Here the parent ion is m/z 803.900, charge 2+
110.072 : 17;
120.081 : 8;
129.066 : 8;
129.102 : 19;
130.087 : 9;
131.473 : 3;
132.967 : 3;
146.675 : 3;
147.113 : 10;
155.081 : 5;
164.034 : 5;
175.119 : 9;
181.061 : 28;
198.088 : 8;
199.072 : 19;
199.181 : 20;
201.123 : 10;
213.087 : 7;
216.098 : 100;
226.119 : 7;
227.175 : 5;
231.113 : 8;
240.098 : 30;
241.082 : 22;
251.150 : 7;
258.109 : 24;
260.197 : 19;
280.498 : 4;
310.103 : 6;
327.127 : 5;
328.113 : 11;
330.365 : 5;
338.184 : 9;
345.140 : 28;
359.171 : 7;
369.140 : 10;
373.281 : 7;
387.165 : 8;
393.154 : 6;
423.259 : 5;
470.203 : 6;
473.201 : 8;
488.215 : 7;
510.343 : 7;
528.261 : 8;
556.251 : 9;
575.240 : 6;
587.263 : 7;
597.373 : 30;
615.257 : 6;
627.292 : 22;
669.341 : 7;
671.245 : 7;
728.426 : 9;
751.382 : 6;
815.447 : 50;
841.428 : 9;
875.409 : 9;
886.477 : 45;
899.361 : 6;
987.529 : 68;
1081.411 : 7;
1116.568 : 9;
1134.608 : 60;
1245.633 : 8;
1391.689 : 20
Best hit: SQEQFTASMSHLLK
Est. probability: 0.99
Calculated mass: 1605.7821 Da
Protein: MTOR-associated protein MEAK7 (MEAK7, Q6P9B6)
Residues: 87-100
Species: Homo sapiens
Residues whose order the peaks leave open: S1-Q2, S8-M9
Peaks accounted for:
216.098	b2
987.529	y9
1134.608	y10
815.447	y7
886.477	y8
597.373	y5
240.098	internal-QE-H2O
345.140	b3
258.109	internal-QE
1391.689	y12
199.181	internal-LL-CO
129.102	y1-H2O
199.072	b2-NH3
260.197	y2
110.072	imm. H
328.113	b3-NH3
147.113	y1
338.184	internal-SHL
130.087	y1-NH3
473.201	b4
198.088	b2-H2O
120.081	imm. F
1245.633	y11-NH3
251.150	internal-HL
510.343	y4
373.281	y3
751.382	y13-H2O(2+)
327.127	b3-H2O
227.175	internal-LL

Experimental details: Derived from Homo sapiens. Fragmentation was carried out by HCD.